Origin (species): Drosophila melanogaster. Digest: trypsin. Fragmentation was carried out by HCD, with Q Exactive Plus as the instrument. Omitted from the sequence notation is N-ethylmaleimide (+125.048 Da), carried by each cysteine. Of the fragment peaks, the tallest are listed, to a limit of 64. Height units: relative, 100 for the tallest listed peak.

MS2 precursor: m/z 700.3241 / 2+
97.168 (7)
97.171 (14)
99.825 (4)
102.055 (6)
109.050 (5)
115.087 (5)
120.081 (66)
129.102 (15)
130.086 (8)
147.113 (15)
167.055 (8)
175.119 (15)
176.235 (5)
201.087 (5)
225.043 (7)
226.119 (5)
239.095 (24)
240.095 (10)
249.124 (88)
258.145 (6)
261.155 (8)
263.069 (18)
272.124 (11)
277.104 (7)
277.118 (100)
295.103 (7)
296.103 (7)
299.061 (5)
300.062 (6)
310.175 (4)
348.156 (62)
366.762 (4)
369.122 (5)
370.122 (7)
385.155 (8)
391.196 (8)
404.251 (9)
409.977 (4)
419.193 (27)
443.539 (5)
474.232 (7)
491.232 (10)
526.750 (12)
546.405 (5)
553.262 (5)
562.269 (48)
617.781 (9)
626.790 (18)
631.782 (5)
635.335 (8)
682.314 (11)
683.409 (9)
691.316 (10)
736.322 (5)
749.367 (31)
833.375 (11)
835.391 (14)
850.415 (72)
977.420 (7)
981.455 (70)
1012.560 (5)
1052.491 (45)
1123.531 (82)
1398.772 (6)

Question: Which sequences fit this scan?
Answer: {"FEAAMTSEEKEK": 0.99}

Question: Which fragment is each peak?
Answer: imm. E (102.06) | imm. F (120.08) | y1-H2O (129.10) | y1-NH3 (130.09) | y1 (147.11) | internal EA (201.09) | a2 (249.12) | y2-H2O (258.15) | internal EAA (272.12) | b2 (277.12) | b3 (348.16) | a4 (391.20) | y3 (404.25) | b4 (419.19) | y8++ (491.23) | y9++ (526.75) | y10-H2O++ (553.26) | y10++ (562.27) | y11-H2O++ (617.78) | y11++ (626.79) | p-H2O++ (691.32) | y6 (749.37) | y7 (850.42) | y8 (981.46) | y9 (1052.49) | y10 (1123.53)

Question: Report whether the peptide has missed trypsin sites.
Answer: Yes; the enzyme missed 1, after K10.

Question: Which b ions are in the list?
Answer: b2, b3 and b4.

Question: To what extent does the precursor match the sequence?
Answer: theoretical_mz=700.3241; error=0.0 ppm.

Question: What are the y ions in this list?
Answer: y1, y3, y6, y7, y8, y9, y10 and y11.